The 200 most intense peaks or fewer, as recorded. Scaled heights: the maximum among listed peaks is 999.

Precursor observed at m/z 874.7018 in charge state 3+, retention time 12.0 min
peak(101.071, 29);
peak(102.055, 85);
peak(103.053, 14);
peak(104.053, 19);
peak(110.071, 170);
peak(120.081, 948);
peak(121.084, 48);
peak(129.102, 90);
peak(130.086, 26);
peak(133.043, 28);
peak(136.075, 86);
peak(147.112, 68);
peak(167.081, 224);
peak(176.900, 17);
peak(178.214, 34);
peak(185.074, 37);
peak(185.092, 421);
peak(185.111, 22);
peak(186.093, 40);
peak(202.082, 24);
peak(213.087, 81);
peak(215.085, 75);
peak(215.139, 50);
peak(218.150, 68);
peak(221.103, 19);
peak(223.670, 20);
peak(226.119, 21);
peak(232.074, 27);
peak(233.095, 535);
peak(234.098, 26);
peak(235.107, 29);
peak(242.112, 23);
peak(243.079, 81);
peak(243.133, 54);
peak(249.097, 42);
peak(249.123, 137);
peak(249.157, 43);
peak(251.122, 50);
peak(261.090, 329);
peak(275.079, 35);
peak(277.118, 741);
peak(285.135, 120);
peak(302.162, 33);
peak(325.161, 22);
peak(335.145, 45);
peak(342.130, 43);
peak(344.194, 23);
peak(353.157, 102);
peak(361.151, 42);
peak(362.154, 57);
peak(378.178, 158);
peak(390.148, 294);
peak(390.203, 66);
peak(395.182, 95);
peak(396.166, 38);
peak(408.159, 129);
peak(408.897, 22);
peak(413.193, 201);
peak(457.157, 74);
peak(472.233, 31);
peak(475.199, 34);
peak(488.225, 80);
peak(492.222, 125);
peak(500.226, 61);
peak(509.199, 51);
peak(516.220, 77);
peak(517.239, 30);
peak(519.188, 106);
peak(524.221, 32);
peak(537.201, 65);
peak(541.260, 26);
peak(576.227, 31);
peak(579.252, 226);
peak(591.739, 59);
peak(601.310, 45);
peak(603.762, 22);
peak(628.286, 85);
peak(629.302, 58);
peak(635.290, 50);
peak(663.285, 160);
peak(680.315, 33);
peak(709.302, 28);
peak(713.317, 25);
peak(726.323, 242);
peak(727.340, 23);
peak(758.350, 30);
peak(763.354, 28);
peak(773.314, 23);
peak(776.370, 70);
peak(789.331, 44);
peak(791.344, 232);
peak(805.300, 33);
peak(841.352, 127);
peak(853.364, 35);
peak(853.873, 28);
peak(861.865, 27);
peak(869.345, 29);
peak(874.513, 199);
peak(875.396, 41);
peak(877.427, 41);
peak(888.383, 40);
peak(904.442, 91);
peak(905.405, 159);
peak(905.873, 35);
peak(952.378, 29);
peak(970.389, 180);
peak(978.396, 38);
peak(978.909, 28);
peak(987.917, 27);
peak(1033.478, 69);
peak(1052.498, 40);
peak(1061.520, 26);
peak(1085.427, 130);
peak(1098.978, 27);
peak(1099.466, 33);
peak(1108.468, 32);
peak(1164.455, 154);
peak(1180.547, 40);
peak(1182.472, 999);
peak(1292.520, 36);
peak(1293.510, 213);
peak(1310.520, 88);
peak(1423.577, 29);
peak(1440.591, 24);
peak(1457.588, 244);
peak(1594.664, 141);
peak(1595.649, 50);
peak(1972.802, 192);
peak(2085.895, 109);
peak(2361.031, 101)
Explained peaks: 147.11 = y1 +K, 218.15 = y2 +A, 378.18 = y3 +C(+57.02), 492.22 = y4 +N, 579.25 = y5 +S, 726.32 = y6 +F, 841.35 = y7 +D, 970.39 = y8 +E, 1085.43 = y9 +D, 1182.47 = y10 +P, 591.74 = y10++, 1310.52 = y11 +Q, 1457.59 = y12 +F, 1594.66 = y13 +H, 861.87 = y14++ +Q, 1972.80 = y16 +YS, 2085.90 = y17 +I, 261.09 = b2 +EM, 408.16 = b3 +F, 537.20 = b4 +E, 129.10 = y1-H2O, 130.09 = y1-NH3, 361.15 = y3-NH3, 475.20 = y4-NH3, 709.30 = y6-NH3, 952.38 = y8-H2O, 1164.46 = y10-H2O, 1292.52 = y11-H2O, 1293.51 = y11-NH3, 1440.59 = y12-NH3, 789.33 = y13-NH3++, 978.40 = y16-NH3++, 1098.98 = y18-H2O++, 1099.47 = y18-NH3++, 243.08 = b2-H2O, 390.15 = b3-H2O, 519.19 = b4-H2O, 1423.58 = b11-NH3, 102.06 = a1, 233.10 = a2, 185.09 = PD-CO internal, 202.08 = SN internal, 213.09 = PD internal, 215.14 = EI-CO internal, 226.12 = QP internal, 232.07 = C(+57.02)A internal, 235.11 = FS internal, 243.13 = EI internal, 249.12 = FE-CO internal, 275.08 = NC(+57.02) internal, 277.12 = FE internal, 285.14 = HF internal, 335.15 = SQH-H2O internal, 342.13 = PDE internal, 353.16 = SQH internal, 390.20 = FEI internal, 413.19 = QHF internal, 457.16 = PDED internal, 500.23 = SQHF internal, 516.22 = YSQH internal, 101.07 = Imm-Q, 104.05 = Imm-M, 110.07 = Imm-H, 120.08 = Imm-F, 133.04 = Imm-C(cam), 136.08 = Imm-Y, 121.08 = Imm-F iso1, 186.09 = PD-CO internal iso1, 234.10 = a2 iso1
Sequences that fit:
  EMFEIYSQHFQPDEDFSNC(+57.02)AK (prob. 99%)
Modifications: carbamidomethylation on C19 | Monoisotopic mass: 2621.0839 Da | Precursor error: -0.1 ppm | Backbone bonds with an ion: 18 of 20 | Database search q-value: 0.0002 | Precursor neutral mass: 2621.084 Da | Stretches of unproven order: E1-M2, Y6-S7

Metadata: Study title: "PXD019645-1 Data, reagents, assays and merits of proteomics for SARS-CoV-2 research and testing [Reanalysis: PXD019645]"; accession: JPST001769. For digestion, trypsin was used. Source instrument: Orbitrap Fusion Lumos.